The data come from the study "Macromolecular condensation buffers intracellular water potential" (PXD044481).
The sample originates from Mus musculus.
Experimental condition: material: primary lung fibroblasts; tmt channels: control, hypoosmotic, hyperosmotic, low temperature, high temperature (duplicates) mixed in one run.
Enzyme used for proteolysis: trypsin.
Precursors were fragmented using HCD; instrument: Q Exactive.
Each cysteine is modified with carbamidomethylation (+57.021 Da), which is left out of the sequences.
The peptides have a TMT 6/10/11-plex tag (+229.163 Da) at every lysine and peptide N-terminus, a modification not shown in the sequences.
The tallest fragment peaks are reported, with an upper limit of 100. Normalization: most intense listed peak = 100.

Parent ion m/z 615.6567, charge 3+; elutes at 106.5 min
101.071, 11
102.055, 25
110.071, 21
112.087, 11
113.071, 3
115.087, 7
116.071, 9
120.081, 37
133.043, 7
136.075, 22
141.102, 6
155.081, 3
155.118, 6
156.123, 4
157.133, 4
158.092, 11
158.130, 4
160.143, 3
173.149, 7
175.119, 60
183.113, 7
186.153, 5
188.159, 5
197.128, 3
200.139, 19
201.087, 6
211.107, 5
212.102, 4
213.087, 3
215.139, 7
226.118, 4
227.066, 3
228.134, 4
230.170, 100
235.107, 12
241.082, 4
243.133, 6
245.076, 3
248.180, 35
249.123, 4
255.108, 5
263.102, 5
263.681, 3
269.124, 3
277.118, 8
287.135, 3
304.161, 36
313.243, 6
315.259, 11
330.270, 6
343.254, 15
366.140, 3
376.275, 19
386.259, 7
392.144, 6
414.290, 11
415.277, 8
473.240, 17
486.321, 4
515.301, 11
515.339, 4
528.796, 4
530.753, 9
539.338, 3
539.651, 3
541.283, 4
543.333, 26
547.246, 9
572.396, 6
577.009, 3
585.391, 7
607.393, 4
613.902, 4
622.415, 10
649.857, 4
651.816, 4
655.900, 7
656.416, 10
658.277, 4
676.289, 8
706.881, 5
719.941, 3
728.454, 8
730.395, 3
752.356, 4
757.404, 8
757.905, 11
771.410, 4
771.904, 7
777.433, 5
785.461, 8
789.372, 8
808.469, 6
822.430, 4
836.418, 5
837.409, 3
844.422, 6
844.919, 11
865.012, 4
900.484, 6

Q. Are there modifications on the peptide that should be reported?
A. None to report.

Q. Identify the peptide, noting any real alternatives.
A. IAELEDRLENEER - 0.99

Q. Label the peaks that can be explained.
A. 102.055 Imm-E; 112.087 Imm-R-NH3; 158.092 y1-NH3; 175.119 y1; 230.170 tag ion; 287.135 y2-NH3; 304.161 y2; 315.259 a1; 343.254 b1; 414.290 b2; 473.240 y7 2+; 515.339 a3; 528.796 b7 2+; 530.753 y8 2+; 543.333 b3; 547.246 y4; 649.857 b9 2+; 651.816 y10 2+; 656.416 b4; 658.277 y5-H2O; 676.289 y5; 706.881 b10 2+; 771.410 b11 2+; 771.904 b11 2+ isotope; 785.461 b5; 789.372 y6; 900.484 b6

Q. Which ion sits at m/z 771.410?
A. At m/z 771.410: b11 2+, corresponding to the first 11 residues (IAELEDRLENE), charge 2+.